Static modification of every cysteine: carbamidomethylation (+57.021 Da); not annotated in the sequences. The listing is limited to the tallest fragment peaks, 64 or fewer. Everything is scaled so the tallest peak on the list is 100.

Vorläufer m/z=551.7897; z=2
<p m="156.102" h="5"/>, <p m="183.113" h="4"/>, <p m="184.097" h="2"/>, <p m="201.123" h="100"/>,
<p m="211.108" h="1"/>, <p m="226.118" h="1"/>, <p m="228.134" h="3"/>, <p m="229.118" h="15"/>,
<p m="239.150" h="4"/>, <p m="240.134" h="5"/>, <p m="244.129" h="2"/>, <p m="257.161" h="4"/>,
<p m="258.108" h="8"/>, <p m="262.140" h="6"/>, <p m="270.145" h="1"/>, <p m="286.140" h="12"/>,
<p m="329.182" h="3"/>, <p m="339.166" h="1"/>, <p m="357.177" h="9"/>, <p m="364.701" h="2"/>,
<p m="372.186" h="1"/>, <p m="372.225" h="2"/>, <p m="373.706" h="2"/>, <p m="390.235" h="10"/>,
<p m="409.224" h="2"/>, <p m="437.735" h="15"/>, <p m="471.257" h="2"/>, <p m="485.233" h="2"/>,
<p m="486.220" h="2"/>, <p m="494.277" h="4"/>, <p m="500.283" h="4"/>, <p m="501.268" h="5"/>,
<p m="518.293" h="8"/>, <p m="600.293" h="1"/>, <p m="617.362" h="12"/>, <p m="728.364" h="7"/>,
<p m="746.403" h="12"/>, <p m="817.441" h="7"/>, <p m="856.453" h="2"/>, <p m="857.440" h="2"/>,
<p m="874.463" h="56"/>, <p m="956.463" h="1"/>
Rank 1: DIGAEVQKS[Formyl]K
Estimated confidence: probable
PTMs: formylation on S9 | Bond coverage: 9 of 9 | Residues the ladder does not order: none
Peak labels: {"a2+": 201.123, "y8+": 874.463, "y8++": 437.735, "b2+": 229.118, "b3+": 286.140, "y6+": 746.403, "y5+": 617.362, "y3+": 390.235, "b4+": 357.177, "y4+": 518.293, "int. GAE": 258.108, "y7+": 817.441, "y2+": 262.140, "y4-NH3+": 501.268, "y9++": 494.277, "y4-H2O+": 500.283, "int. QK": 257.161, "int. VQ": 228.134, "a4+": 329.182, "y3-H2O+": 372.225, "y8-H2O+": 856.453, "y8-NH3+": 857.440, "y7++": 409.224, "y6-H2O++": 364.701, "b5+": 486.220, "y2-H2O+": 244.129, "int. VQKS[Formyl]": 471.257, "y6++": 373.706, "int. QKS[Formyl]": 372.186, "b4-H2O+": 339.166, "b2-H2O+": 211.108, "b9+": 956.463}

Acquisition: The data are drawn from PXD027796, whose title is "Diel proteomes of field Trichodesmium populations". Recorded for this sample: organism: Trichodesmium; material: colonies of mixed morphology; setting: open ocean surface, subtropical Atlantic; extract: SDS protein extract, tryptic digest. Digestion enzyme: trypsin. The experiment used Q Exactive HF as its mass spectrometer.